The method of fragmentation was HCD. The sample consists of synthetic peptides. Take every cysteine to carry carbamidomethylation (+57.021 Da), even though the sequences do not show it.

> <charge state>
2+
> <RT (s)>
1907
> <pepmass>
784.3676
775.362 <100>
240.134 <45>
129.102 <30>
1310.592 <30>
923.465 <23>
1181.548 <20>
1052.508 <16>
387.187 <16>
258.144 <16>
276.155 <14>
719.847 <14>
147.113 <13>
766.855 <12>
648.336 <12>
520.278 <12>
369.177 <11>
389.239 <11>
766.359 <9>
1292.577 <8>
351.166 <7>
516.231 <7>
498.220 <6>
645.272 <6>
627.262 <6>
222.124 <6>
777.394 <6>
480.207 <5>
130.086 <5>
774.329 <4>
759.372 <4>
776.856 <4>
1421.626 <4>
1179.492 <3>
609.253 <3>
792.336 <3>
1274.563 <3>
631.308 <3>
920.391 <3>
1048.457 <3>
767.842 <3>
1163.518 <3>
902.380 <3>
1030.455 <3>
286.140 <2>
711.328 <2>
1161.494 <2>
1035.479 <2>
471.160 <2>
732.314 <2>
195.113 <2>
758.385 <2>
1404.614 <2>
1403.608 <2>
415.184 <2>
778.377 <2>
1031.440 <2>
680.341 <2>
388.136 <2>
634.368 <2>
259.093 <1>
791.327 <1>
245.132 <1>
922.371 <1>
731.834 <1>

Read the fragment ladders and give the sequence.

The precursor is at m/z 784.3676, its charge is 2+, and its neutral mass is 1566.721 Da.

y series | from C-terminus | start H2O + H+ (19.018):
y1 147.113: +128.095 = K
y2 276.155: +129.042 = E
y3 389.239: +113.084 = L/I
y4 520.278: +131.039 = M
y5 648.336: +128.058 = Q
y7 923.465: +275.129 = a gap consistent with F + Q, or K + M(+15.99)
y8 1052.508: +129.043 = E
y9 1181.548: +129.040 = E
y10 1310.592: +129.044 = E
Subtract the last y ion from the whole peptide (MH+): 257.14 = a gap consistent with A + W, or E + K, or R + T

b series (read from the N-terminus; start 1.007, a proton):
b2 258.144: +257.137 = a gap consistent with E + K, or R + T
b3 387.187: +129.043 = E
b4 516.231: +129.044 = E
b5 645.272: +129.041 = E
b6 792.336: +147.064 = F
b7 920.391: +128.055 = Q
b8 1048.457: +128.066 = Q
b9 1179.492: +131.035 = M
b10 1292.577: +113.085 = L/I
b11 1421.626: +129.049 = E
Subtract the last b ion from the whole peptide (MH+, less water): 128.09 = K

These singly charged ions give only part of the sequence: <gap 257.137>EEEFQQMLEK. L stands for leucine or isoleucine, which have the same mass.

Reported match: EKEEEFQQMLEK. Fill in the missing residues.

257.137 = EK (calculated 257.138)
Calculated mass 1566.724 Da; observed 1566.721 Da.

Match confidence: very high, 99%
Ion assignments: 129.102 y1-H2O, 130.086 y1-NH3, 147.113 y1, 240.134 b2-H2O, 245.132 ML internal, 258.144 b2, 259.093 EE internal, 276.155 y2, 369.177 b3-H2O, 387.187 b3, 388.136 EEE internal, 389.239 y3, 498.220 b4-H2O, 516.231 b4, 520.278 y4, 627.262 b5-H2O, 631.308 y5-NH3, 645.272 b5, 648.336 y5, 719.847 y11^2+, 758.385 y6-H2O, 759.372 y6-NH3, 774.329 b6-H2O, 775.362 prec-H2O^2+, 792.336 b6, 902.380 b7-H2O, 920.391 b7, 923.465 y7, 1030.455 b8-H2O, 1031.440 b8-NH3, 1035.479 y8-NH3, 1048.457 b8, 1052.508 y8, 1161.494 b9-H2O, 1179.492 b9, 1181.548 y9, 1274.563 b10-H2O, 1292.577 b10, 1310.592 y10, 1403.608 b11-H2O, 1404.614 b11-H2O isotope, 1421.626 b11